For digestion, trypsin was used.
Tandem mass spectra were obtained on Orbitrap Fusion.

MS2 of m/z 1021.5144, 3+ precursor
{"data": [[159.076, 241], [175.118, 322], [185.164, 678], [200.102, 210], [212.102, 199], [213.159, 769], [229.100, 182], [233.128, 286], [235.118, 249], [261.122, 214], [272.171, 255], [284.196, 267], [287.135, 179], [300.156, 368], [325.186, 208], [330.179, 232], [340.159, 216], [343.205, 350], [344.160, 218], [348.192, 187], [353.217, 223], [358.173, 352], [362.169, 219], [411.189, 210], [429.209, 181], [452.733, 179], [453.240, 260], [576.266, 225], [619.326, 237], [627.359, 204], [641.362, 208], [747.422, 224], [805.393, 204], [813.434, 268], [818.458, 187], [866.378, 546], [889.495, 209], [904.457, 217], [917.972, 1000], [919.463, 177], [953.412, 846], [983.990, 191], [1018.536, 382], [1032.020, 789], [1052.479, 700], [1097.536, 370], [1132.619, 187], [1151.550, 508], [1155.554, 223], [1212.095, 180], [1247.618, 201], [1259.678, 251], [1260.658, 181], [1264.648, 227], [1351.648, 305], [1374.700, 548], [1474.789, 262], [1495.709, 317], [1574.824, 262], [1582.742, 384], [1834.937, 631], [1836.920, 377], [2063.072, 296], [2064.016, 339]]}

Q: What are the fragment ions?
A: 619.326 y5, 747.422 y6, 818.458 y7, 889.495 y8, 1018.536 y9, 1259.678 y11, 1374.700 y12, 1574.824 y14, 1834.937 y16, 917.972 y16(2+), 1032.020 y18(2+), 1097.536 y19(2+), 213.159 b2, 284.196 b3, 641.362 b7, 1351.648 b25(2+), 353.217 b4-18, 185.164 a2, 287.135 internal-SAQ, 300.156 internal-ALD, 344.160 internal-PYT-18, 358.173 internal-ASAQ, 362.169 internal-PYT, 576.266 internal-PYTVD

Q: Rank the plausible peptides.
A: LVASAQALDMPMPYTVDQIEAAKEETLK
Probability: 0.99

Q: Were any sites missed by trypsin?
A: Missed cleavages: 1; C-terminal to K23.

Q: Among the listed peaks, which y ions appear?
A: y5, y6, y7, y8, y9, y11, y12, y14, y16, y18 and y19.

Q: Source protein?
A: Branched-chain-amino-acid aminotransferase (ilvE, Q5LX36, Ruegeria pomeroyi), residues 59 to 86.